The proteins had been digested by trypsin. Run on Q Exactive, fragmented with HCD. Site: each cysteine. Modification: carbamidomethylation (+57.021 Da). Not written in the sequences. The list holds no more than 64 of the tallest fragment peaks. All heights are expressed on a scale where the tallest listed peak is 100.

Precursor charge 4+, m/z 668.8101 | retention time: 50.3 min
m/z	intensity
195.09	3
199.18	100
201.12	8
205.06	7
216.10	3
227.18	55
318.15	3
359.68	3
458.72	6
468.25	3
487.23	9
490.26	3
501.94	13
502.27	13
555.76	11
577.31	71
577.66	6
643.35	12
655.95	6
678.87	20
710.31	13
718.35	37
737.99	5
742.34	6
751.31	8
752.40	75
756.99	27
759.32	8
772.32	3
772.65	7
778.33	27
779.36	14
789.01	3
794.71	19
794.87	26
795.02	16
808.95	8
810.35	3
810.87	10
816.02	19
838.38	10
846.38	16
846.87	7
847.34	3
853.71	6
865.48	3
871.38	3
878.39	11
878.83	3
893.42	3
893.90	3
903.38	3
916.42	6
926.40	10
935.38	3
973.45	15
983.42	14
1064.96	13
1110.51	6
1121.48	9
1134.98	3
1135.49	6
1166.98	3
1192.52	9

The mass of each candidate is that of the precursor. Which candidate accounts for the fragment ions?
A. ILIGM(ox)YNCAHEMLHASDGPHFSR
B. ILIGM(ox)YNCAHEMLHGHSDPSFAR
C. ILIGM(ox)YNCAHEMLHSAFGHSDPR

The answer is B, ILIGM(ox)YNCAHEMLHGHSDPSFAR.

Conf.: confident
Peak identities: y5+ at 577.31 | y7+ at 779.36 | y8+ at 916.42 | y8++ at 458.72 | y9+ at 973.45 | y9++ at 487.23 | y10+ at 1110.51 | y10++ at 555.76 | y13++ at 742.34 | y14++ at 810.87 | y15++ at 846.38 | y16++ at 926.40 | y17++ at 983.42 | y17+++ at 655.95 | y18++ at 1064.96 | y18+++ at 710.31 | y19+++ at 759.32 | y20++ at 1166.98 | y20+++ at 778.33 | y21+++ at 816.02 | y22+++ at 853.71 | b2+ at 227.18 | y20-CH4SO++ at 1134.98 | a2+ at 199.18 | int. HG at 195.09 | int. GM(ox) at 205.06 | int. IGM(ox) at 318.15 | y20-CH4SO++ isotope at 1135.49